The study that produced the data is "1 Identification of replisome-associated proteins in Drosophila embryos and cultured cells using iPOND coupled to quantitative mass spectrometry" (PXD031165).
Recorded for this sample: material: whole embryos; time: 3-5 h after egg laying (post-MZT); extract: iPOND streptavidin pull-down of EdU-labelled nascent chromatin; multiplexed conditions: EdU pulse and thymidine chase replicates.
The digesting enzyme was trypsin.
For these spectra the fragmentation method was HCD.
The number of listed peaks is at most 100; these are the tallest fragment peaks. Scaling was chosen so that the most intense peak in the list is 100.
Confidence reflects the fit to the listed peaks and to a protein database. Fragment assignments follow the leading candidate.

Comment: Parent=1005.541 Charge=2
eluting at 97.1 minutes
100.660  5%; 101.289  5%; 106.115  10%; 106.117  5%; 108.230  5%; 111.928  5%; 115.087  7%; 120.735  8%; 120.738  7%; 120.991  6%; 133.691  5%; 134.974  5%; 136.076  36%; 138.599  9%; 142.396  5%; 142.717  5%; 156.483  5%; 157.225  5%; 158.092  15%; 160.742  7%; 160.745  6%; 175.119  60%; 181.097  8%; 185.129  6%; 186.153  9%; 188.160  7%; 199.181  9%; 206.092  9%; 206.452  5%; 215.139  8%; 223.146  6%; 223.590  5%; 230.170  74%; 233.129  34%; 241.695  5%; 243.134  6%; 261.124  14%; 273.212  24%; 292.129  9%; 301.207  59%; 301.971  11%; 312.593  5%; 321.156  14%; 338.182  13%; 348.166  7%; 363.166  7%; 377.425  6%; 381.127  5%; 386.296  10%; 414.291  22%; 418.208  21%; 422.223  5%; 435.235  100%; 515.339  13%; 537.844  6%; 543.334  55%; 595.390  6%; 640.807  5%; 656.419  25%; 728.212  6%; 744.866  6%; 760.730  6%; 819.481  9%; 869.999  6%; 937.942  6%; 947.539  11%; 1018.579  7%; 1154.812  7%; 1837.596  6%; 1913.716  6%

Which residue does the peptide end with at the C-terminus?
R = arginine.

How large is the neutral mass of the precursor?
2009.067 Da. Working: subtract the proton mass 1.00728 from the m/z, then multiply by 2.

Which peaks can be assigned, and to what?
y1 +R at 175.12 | y2 +Y at 338.18 | y3 +P at 435.24 | b1 +[TMT6plex]-A at 301.21 | b2 +I at 414.29 | b3 +E at 543.33 | b4 +L at 656.42 | b5 +Y at 819.48 | b6 +Q at 947.54 | b7 +A at 1018.58 | y1-NH3 at 158.09 | y2-NH3 at 321.16 | y3-NH3 at 418.21 | a1 at 273.21 | a2 at 386.30 | a3 at 515.34 | int. AL at 185.13 | int. IE-CO at 215.14 | int. PY-CO at 233.13 | int. IE at 243.13 | int. PY at 261.12 | int. YQ at 292.13 | int. YQA at 363.17 | imm(Y) at 136.08 | whole tag at 230.17

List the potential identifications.
1. [TMT6plex]-AIELYQALLESDPYR	very strong, 99%